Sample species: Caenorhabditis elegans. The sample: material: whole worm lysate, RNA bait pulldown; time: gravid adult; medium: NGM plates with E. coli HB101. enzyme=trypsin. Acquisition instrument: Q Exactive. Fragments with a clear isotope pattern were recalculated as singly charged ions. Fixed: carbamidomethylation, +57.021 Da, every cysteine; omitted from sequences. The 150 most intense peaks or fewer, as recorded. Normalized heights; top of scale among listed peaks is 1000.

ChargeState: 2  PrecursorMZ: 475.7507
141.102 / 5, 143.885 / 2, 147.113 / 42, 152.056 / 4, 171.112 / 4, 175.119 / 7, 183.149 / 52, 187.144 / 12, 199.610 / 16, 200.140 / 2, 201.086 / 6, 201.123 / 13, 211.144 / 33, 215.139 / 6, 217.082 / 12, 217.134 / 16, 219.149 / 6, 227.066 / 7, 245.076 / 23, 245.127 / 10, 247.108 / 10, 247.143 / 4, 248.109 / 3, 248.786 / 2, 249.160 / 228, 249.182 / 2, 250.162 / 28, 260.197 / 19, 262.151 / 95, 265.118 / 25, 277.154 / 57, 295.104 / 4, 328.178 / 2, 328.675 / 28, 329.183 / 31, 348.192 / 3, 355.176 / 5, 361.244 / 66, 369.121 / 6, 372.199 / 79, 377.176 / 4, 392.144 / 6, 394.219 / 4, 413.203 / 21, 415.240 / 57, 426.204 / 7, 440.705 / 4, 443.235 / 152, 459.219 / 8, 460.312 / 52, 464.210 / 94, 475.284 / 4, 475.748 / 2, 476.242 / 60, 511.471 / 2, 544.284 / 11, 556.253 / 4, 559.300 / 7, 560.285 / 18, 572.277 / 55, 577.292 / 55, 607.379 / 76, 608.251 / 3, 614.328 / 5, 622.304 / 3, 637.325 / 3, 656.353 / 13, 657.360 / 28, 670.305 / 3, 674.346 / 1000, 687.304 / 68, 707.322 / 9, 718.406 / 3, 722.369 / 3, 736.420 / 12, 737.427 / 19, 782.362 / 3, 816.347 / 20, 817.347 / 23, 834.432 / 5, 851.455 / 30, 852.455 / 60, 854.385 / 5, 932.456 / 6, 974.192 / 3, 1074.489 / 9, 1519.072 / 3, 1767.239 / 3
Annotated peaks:
m/z 175.119: y1
m/z 262.151: y2
m/z 377.176: y3
m/z 464.210: y4
m/z 577.292: y5
m/z 674.346: y6
m/z 394.219: y7(2+)
m/z 277.154: b2
m/z 245.127: y2-17
m/z 328.675: y6-18(2+)
m/z 249.160: a2
m/z 475.748: precursor(2+)
m/z 183.149: int LP-28
m/z 201.123: int LS
m/z 211.144: int LP
m/z 413.203: int PLSD
m/z 250.162: a2 13C
Possible sequences:
1. YLPLSDSR - 0.98
Theoretical neutral mass: 949.4869 Da; Matched intensity: 57%; Backbone bonds with an ion: 7 of 7; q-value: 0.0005; Species: Caenorhabditis elegans; Precursor neutral mass: 949.487 Da; Stretches of unproven order: none